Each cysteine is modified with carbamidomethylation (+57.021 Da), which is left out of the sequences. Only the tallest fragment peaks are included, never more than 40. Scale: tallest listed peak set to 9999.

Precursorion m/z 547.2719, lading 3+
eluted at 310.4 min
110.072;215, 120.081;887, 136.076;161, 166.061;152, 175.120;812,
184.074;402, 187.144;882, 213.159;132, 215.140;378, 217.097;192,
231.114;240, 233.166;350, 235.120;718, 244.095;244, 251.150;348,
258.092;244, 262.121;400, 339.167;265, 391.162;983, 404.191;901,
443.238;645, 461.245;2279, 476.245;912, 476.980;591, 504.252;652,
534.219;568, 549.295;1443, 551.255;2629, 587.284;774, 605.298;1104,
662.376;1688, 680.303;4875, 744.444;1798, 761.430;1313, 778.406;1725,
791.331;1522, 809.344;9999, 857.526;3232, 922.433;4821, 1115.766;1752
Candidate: TIFNELLEEFNDR (prob. 99%)
PTMs: none | Calculated mass: 1638.7890 Da | Precursor mass error: +3.0 ppm | Source protein: Dynamin-like protein, putative (BN1205_058930, B9Q341) | Species: Toxoplasma gondii | Measured neutral mass: 1638.794 Da
Matched peaks:
110.072;215 n/a, 120.081;887 imm. F, 136.076;161 n/a, 166.061;152 n/a, 175.120;812 y1,
184.074;402 n/a, 187.144;882 a2, 213.159;132 n/a, 215.140;378 b2, 217.097;192 n/a,
231.114;240 n/a, 233.166;350 n/a, 235.120;718 n/a, 244.095;244 NE internal, 251.150;348 n/a,
258.092;244 n/a, 262.121;400 FN internal, 339.167;265 n/a, 391.162;983 FNE internal, 404.191;901 y3,
443.238;645 n/a, 461.245;2279 n/a, 476.245;912 b4, 476.980;591 n/a, 504.252;652 n/a,
534.219;568 n/a, 549.295;1443 n/a, 551.255;2629 y4, 587.284;774 b5-18, 605.298;1104 b5,
662.376;1688 n/a, 680.303;4875 y5, 744.444;1798 n/a, 761.430;1313 n/a, 778.406;1725 n/a,
791.331;1522 y6-18, 809.344;9999 y6, 857.526;3232 n/a, 922.433;4821 y7, 1115.766;1752 n/a

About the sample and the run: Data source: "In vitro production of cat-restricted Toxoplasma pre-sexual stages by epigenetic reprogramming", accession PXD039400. The study's record names Homo sapiens and Toxoplasma gondii RH. Conditions of this sample: strain: RH AP2XII-1 mAID / AP2XI-2 mAID; material: infected human foreskin fibroblast cells; genotype: AP2XII-1 and AP2XI-2 conditional double knockdown (auxin-inducible degron); treatment: indole-3-acetic acid (AP2 depletion); time: 48 h; medium: DMEM with 10% fetal bovine serum. Proteolysis: trypsin. What were the spectra measured on? Q Exactive HF.